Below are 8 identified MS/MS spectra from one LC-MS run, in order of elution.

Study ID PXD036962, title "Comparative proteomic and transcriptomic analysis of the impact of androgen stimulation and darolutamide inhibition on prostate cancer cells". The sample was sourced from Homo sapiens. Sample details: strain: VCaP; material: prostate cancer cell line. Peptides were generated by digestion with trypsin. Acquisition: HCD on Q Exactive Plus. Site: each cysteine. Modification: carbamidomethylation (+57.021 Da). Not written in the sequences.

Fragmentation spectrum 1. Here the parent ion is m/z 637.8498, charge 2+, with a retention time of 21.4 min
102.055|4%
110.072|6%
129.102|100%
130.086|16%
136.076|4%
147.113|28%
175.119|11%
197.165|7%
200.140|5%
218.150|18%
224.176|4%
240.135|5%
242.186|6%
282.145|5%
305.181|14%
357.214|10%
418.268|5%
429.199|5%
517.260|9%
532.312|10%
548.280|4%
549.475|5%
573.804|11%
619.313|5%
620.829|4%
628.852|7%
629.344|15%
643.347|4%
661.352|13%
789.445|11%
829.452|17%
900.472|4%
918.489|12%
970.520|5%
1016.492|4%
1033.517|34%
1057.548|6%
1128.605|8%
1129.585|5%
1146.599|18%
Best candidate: KLDEKENLSAK (prob. 99%)
Modifications: none
Precursor error: -2.1 ppm
Taxon: Homo sapiens
Assigned peaks: 102.06 (immonium E); 129.10 (y1-H2O); 130.09 (y1-NH3); 147.11 (y1); 200.14 (y2-H2O); 218.15 (y2); 224.18 (b2-H2O); 242.19 (b2); 305.18 (y3); 357.21 (b3); 418.27 (y4); 517.26 (y9 2+); 532.31 (y5); 573.80 (y10 2+); 628.85 (precursor-H2O 2+); 629.34 (precursor-NH3 2+); 643.35 (y6-H2O); 661.35 (y6); 789.45 (y7); 900.47 (y8-H2O); 918.49 (y8); 970.52 (b8); 1016.49 (y9-NH3); 1033.52 (y9); 1057.55 (b9); 1129.59 (y10-NH3); 1146.60 (y10)

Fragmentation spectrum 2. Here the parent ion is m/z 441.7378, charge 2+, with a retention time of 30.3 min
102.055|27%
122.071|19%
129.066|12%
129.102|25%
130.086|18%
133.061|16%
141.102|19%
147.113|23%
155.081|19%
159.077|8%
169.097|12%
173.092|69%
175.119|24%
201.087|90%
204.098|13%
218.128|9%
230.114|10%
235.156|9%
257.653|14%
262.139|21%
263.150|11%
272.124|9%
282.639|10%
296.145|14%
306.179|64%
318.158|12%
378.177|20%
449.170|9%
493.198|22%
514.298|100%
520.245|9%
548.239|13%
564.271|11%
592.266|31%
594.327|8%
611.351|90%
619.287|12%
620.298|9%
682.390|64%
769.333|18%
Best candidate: AEAPPLER (prob. 99%)
Modifications: none
Precursor error: +0.4 ppm
Taxon: Homo sapiens
Assigned peaks: 102.06 (immonium E); 141.10 (AP-CO internal); 169.10 (AP internal); 173.09 (a2); 175.12 (y1); 201.09 (b2); 257.65 (y4 2+); 272.12 (b3); 306.18 (y5 2+); 514.30 (y4); 594.33 (y5-NH3); 611.35 (y5); 682.39 (y6)

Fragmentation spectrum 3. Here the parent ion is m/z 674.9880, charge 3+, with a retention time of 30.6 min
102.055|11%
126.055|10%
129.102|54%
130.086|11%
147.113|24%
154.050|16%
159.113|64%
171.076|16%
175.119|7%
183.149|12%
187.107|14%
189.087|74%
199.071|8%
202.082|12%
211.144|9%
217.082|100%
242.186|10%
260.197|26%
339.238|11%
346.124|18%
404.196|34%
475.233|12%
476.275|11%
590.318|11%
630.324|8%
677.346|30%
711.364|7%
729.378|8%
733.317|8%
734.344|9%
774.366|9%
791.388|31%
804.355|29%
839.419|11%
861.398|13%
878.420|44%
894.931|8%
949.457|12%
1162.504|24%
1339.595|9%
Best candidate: SEEPLKTDSSASNSNSELK (prob. 99%)
Modifications: none
Precursor error: +1.6 ppm
Taxon: Homo sapiens
Assigned peaks: 102.06 (immonium E); 129.10 (y1-H2O); 130.09 (y1-NH3); 147.11 (y1); 183.15 (PL-CO internal); 189.09 (a2); 199.07 (b2-H2O); 202.08 (SN internal); 211.14 (PL internal); 217.08 (b2); 242.19 (y2-H2O); 260.20 (y2); 339.24 (PLK internal); 346.12 (b3); 475.23 (y9 2+); 476.28 (y4); 590.32 (y5); 677.35 (y6); 734.34 (y14 2+); 774.37 (y7-NH3); 791.39 (y7); 839.42 (y16 2+); 861.40 (y8-NH3); 878.42 (y8); 894.93 (y17-H2O 2+); 949.46 (y9); 1339.60 (y13)

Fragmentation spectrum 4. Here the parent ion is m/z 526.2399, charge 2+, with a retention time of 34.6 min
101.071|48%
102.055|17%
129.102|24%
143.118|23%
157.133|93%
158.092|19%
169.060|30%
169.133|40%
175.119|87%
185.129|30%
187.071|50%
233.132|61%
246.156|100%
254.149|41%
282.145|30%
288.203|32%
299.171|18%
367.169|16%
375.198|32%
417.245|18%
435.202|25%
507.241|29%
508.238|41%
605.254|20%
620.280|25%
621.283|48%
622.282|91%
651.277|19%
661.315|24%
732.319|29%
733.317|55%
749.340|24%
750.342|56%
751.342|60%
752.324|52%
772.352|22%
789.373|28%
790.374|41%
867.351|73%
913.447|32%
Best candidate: ALDTTDMER (prob. 99%)
Modifications: none
Precursor error: +0.1 ppm
Taxon: Homo sapiens
Assigned peaks: 102.06 (immonium E); 157.13 (a2); 158.09 (y1-NH3); 175.12 (y1); 185.13 (b2); 282.15 (b3-H2O); 435.20 (y3); 651.28 (y5); 752.32 (y6); 867.35 (y7)

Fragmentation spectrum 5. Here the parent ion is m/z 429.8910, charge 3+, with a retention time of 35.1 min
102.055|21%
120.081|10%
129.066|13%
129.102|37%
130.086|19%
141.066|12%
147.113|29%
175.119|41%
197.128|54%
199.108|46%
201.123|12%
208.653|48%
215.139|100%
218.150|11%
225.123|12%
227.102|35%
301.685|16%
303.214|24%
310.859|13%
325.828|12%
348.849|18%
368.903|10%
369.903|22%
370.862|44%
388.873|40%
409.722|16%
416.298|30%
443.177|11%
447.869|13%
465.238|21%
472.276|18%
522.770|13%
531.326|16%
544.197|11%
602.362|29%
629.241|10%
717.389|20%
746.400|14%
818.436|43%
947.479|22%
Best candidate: ELPETDADLKR at M+1 (prob. 90%)
Modifications: none
Assigned peaks: 102.06 (a1); 175.12 (y1); 199.11 (PE-CO internal); 208.65 (y3 2+); 215.14 (a2); 225.12 (b2-H2O); 227.10 (PE internal); 301.69 (y5 2+); 303.21 (y2); 348.85 (y9 3+); 409.72 (y7 2+); 416.30 (y3); 443.18 (PETD internal); 465.24 (y8-H2O 2+); 522.77 (y9 2+); 531.33 (y4); 602.36 (y5); 629.24 (PETDAD internal); 717.39 (y6); 818.44 (y7); 947.48 (y8)

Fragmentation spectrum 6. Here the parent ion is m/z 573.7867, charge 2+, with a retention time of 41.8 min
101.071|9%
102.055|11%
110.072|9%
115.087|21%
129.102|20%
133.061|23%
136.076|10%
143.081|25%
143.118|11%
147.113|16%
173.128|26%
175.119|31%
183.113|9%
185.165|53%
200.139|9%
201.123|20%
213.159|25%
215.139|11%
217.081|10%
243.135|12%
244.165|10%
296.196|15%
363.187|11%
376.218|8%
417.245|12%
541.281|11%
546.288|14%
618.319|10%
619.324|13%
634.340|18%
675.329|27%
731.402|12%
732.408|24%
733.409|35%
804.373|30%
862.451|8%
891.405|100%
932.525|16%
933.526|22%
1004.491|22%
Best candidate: AALSEEELER (prob. 99%)
Modifications: none
Precursor error: +2.1 ppm
Taxon: Homo sapiens
Assigned peaks: 102.06 (immonium E); 115.09 (a2); 143.08 (b2); 175.12 (y1); 417.25 (y3); 546.29 (y4); 675.33 (y5); 804.37 (y6); 891.41 (y7); 1004.49 (y8)

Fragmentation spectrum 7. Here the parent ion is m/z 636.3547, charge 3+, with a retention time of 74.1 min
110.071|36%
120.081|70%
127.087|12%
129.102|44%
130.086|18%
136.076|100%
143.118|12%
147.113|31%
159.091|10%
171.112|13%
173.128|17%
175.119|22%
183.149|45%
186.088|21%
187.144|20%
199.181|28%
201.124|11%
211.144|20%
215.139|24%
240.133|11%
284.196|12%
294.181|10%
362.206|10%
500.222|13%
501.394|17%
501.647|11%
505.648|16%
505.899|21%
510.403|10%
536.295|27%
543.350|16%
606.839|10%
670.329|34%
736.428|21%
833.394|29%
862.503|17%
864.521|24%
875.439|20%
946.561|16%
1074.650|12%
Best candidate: HSQFIGYPITLFVEKK (prob. 90%)
Modifications: none
Precursor error: +3.7 ppm
Taxon: Homo sapiens
Assigned peaks: 110.07 (immonium H); 120.08 (immonium F); 129.10 (y1-H2O); 130.09 (y1-NH3); 136.08 (immonium Y); 143.12 (IG-CO internal); 147.11 (y1); 171.11 (IG internal); 183.15 (PI-CO internal); 187.14 (IT-CO internal); 211.14 (PI internal); 215.14 (IT internal); 362.21 (TLF internal); 500.22 (b4); 670.33 (b6); 833.39 (b7); 864.52 (y7); 1074.65 (y9)

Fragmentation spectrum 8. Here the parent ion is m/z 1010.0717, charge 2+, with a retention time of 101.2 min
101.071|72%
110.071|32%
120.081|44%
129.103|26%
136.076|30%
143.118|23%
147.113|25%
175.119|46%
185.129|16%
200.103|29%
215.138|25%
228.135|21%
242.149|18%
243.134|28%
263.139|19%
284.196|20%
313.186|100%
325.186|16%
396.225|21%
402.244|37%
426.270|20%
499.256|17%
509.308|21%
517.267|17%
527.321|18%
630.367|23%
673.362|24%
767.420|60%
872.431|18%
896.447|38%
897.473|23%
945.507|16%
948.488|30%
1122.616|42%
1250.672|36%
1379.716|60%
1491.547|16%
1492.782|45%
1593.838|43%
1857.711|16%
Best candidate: LAQLTLEQILEHLDNLR (prob. 99%)
Modifications: none
Precursor error: +6.3 ppm
Taxon: Homo sapiens
Assigned peaks: 101.07 (immonium Q); 110.07 (immonium H); 175.12 (y1); 185.13 (b2); 200.10 (AQ internal); 215.14 (LT internal); 228.14 (NL internal); 242.15 (QL internal); 243.13 (LE internal); 313.19 (b3); 402.24 (y3); 426.27 (b4); 499.26 (y4-H2O); 509.31 (b5-H2O); 517.27 (y4); 527.32 (b5); 630.37 (y5); 767.42 (y6); 896.45 (y7); 1122.62 (y9); 1250.67 (y10); 1379.72 (y11); 1593.84 (y13)